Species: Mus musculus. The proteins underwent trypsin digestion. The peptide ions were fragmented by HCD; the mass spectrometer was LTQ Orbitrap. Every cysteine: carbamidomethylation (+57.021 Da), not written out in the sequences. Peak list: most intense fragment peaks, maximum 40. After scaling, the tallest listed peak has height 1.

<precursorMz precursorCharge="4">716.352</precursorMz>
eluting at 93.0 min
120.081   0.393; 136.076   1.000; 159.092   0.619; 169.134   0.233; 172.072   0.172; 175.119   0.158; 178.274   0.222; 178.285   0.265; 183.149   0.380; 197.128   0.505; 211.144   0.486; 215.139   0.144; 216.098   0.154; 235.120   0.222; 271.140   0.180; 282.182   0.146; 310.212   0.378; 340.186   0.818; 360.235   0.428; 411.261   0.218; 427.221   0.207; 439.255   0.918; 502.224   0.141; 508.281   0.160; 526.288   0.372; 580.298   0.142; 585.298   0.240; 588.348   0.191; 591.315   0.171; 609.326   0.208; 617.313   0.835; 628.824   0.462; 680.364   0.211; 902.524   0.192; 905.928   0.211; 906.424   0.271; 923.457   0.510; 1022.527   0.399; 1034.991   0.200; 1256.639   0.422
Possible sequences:
1. NTVGNVPLAWYDEFPHVGYDLDGKR	high
Matched intensity: 61%
Bond coverage: 11 of 24
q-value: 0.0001
Residues the ladder does not order: N1-T2, V3-V6, P7-W10, Y11-F14, G18-D20, G23-K24
Fragment assignments: 175.12 is y1, 360.24 is y3, 159.09 is y4+++, 588.35 is y5, 923.46 is y8, 1022.53 is y9, 580.30 is y10++, 1256.64 is y11, 628.82 is y11++, 905.93 is y15++, 216.10 is b2, 585.30 is b6, 906.42 is y8-NH3, 169.13 is internal-VP-CO, 172.07 is internal-GN, 183.15 is internal-PL-CO, 197.13 is internal-VP, 211.14 is internal-PL, 235.12 is internal-PH, 271.14 is internal-VGN, 282.18 is internal-PLA, 310.21 is internal-VPL, 120.08 is Imm-F, 136.08 is Imm-Y